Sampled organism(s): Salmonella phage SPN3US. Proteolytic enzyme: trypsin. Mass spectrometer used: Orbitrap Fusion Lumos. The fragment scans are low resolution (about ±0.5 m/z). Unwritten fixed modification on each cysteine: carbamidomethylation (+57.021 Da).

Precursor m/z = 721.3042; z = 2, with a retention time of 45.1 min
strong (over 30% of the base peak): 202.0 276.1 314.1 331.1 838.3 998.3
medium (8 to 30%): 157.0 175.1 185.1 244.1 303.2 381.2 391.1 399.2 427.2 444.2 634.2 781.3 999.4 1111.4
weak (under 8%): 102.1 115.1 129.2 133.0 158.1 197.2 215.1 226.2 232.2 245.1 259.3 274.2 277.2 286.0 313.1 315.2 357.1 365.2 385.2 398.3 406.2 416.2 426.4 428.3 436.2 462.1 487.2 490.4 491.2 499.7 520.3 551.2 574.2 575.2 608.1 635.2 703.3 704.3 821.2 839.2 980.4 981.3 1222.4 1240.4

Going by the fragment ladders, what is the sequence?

Given a precursor m/z of 721.3042 and a charge of 2+, the neutral mass equals 1440.594 Da.

y ladder, starting at 19.018 for water plus a proton, read from the C-terminus:
y1 175.1: +156.1 = R
y2 276.1: +101.0 = T
y3 391.1: +115.0 = D
y4 520.3: +129.2 = E
y5 634.2: +113.9 = N
y6 781.3: +147.1 = F
y7 838.3: +57.0 = G
y8 998.3: +160.0 = C(+57.02)
y9 1111.4: +113.1 = L/I
y10 1240.4: +129.0 = E
What remains between the final y ion and the whole peptide (MH+)? 201.2 = a gap consistent with N + S

For the b series, read from the N-terminus and start from a proton (1.007):
b2 202.0: +201.0 = a gap consistent with N + S
b3 331.1: +129.1 = E
b4 444.2: +113.1 = L/I

That gives [gap 201.0]ELCGFNEDTR; these steps do not settle the rest. Mass does not tell L from I, so L stands for either.

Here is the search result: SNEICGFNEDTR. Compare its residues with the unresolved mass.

Gap 201.0 -> SN (201.075)
Its calculated mass is 1440.594 Da, and the precursor gives 1440.594.

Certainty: very strong
Interpreted peaks:
175.1  y1
276.1  y2
391.1  y3
520.3  y4
634.2  y5
781.3  y6
838.3  y7
998.3  y8
499.7  y8^2+
1111.4  y9
1240.4  y10
202.0  b2
331.1  b3
444.2  b4
157.0  y1-H2O
821.2  y7-NH3
980.4  y8-H2O
981.3  y8-NH3
1222.4  y10-H2O
185.1  b2-NH3
313.1  b3-H2O
314.1  b3-NH3
427.2  b4-NH3
303.2  a3
416.2  a4
428.3  b4-NH3 isotope
635.2  y5 isotope
839.2  y7 isotope
999.4  y8 isotope